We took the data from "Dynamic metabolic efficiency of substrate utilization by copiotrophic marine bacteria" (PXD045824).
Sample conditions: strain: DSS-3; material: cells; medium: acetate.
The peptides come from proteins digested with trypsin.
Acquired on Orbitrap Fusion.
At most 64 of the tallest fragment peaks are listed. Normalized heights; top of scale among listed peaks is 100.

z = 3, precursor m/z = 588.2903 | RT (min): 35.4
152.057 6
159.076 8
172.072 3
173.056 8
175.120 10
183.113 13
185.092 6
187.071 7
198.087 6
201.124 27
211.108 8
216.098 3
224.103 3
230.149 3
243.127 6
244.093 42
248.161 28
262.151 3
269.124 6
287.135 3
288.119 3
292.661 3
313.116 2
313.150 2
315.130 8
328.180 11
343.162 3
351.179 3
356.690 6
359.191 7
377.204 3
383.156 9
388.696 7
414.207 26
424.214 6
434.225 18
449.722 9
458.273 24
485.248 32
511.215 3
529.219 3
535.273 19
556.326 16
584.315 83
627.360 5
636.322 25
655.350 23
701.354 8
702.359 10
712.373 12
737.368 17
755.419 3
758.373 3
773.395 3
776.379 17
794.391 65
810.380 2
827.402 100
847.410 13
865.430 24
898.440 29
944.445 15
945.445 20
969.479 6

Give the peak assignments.
y2 +TK 248.161; y3 +E 377.204; y4 +G 434.225; y5 +T 535.273; y6 +T 636.322; y7 +T 737.368; y8 +G 794.391; y9 +A 865.430; b3 +RQE 414.207; b4 +A 485.248; b4++ 243.127; b5 +V 584.315; b5++ 292.661; b6 +A 655.350; b6++ 328.180; b7 +G 712.373; b7++ 356.690; b8 +D 827.402; b9 +A 898.440; b9++ 449.722; b10 +A 969.479; y2-H2O 230.149; y3-H2O 359.191; y8-H2O 776.379; y8-H2O++ 388.696; y9-H2O 847.410; y9-H2O++ 424.214; b8-NH3 810.380; a6 627.360; internal-GT 159.076; internal-GD 173.056; internal-DA 187.071; internal-AGD 244.093; internal-TGE 288.119; internal-AGDA 315.130; internal-VAGD 343.162

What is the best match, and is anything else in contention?
RQEAVAGDAAGTTTGETK, probability 99%

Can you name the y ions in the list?
y2, y3, y4, y5, y6, y7, y8 and y9.

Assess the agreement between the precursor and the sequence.
The calculated m/z is 588.2904, so the error is -0.1 ppm.

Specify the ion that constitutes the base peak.
m/z 827.402 = b8; the first 8 residues (RQEAVAGD), charge 1+.